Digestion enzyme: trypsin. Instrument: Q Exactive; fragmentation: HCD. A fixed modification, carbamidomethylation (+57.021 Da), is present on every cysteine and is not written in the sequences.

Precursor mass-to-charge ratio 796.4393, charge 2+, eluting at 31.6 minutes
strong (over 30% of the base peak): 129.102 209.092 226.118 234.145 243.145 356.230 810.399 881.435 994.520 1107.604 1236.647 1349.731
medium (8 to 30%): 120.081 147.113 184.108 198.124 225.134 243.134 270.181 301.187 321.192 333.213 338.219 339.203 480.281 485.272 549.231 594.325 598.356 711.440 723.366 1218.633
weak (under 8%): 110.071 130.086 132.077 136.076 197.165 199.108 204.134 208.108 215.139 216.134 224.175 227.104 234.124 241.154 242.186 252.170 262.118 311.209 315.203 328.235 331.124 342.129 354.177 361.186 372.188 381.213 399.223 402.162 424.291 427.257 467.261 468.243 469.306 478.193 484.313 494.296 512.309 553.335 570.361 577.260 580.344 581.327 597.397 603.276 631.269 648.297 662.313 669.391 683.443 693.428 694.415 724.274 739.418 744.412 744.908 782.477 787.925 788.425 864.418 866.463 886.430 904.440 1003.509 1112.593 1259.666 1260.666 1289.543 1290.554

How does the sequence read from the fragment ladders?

The 2+ precursor at m/z 796.4393 corresponds to a neutral mass of 1590.864 Da.

y series, C-terminal residue first, counted from water plus a proton (19.018):
y1 147.113: +128.095 = K
y2 234.145: +87.032 = S
y3 333.213: +99.068 = V
y4 480.281: +147.068 = F
y5 594.325: +114.044 = N
y6 723.366: +129.041 = E
y7 810.399: +87.033 = S
y8 881.435: +71.036 = A
y9 994.520: +113.085 = L/I
y10 1107.604: +113.084 = L/I
y11 1236.647: +129.043 = E
y12 1349.731: +113.084 = L/I
Subtracting the last y ion from MH+: 242.14 = possibly E + L/I, or K + N

b series, read from the N-terminus, beginning at a proton (1.007):
b2 243.145: +242.138 = possibly E + L/I, or K + N
b3 356.230: +113.085 = L/I
b4 485.272: +129.042 = E
b5 598.356: +113.084 = L/I
b6 711.440: +113.084 = L/I
b7 782.477: +71.037 = A
b ion 1112.593: +330.116 = residues left unassigned
b ion 1259.666: +147.073 = F
The whole peptide (MH+ - H2O) lies 314.19 above the last b ion, matching residues left unassigned

Putting the steps together: {242.138}LELLASENFVSK. This is not a full sequence. Each L may be isoleucine.

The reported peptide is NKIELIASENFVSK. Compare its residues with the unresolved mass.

The gap of 242.138 is NK, calculated 242.138.
Whole peptide: calculated 1590.862 Da, measured 1590.864.

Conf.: 99%
Explained peaks:
120.081 → imm(F)
129.102 → y1-H2O
130.086 → y1-NH3
147.113 → y1
215.139 → int. IE-CO
216.134 → y2-H2O
225.134 → b2-H2O
226.118 → b2-NH3
234.124 → int. NF-CO
234.145 → y2
242.186 → int. KI
243.134 → int. IE
243.145 → b2
262.118 → int. NF
315.203 → y3-H2O
328.235 → a3
331.124 → int. SEN
333.213 → y3
338.219 → b3-H2O
339.203 → b3-NH3
356.230 → b3
361.186 → int. NFV
402.162 → int. ASEN
427.257 → int. ELIA
467.261 → b4-H2O
468.243 → b4-NH3
478.193 → int. SENF
480.281 → y4
484.313 → int. KIEL
485.272 → b4
570.361 → a5
580.344 → b5-H2O
581.327 → b5-NH3
594.325 → y5
598.356 → b5
683.443 → a6
693.428 → b6-H2O
694.415 → b6-NH3
711.440 → b6
723.366 → y6
739.418 → y13++
782.477 → b7
787.925 → p-NH3++
788.425 → p-NH3++ 13C
810.399 → y7
881.435 → y8
994.520 → y9
1107.604 → y10
1112.593 → b10
1218.633 → y11-H2O
1236.647 → y11
1259.666 → b11
1260.666 → b11 13C
1349.731 → y12